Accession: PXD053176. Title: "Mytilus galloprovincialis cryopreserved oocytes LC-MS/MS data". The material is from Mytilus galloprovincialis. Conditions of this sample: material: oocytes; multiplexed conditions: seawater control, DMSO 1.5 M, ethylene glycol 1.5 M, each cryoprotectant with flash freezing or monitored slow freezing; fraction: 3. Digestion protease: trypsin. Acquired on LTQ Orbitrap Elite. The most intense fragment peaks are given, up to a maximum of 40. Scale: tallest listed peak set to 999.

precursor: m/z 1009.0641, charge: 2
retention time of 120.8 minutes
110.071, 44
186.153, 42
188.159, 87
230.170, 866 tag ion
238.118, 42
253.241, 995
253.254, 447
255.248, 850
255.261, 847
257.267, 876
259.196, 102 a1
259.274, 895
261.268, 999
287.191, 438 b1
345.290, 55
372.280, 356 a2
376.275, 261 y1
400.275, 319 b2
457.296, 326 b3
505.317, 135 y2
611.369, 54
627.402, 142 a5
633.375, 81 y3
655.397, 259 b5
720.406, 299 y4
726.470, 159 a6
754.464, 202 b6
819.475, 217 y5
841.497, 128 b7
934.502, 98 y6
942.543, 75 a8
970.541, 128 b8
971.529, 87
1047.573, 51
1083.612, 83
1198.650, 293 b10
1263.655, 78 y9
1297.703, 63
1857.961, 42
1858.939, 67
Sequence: [+229.1629]-GLGPTVSEIDVSQEK[+229.1629]
Match probability: 99%
Mods: a TMT 6/10/11-plex tag on the N-terminus and a TMT 6/10/11-plex tag on K15
Calculated mass: 2016.1145 Da
Error: -0.4 ppm
Matched intensity: 43%
Bond coverage: 13 of 14
Taxon: Mytilus galloprovincialis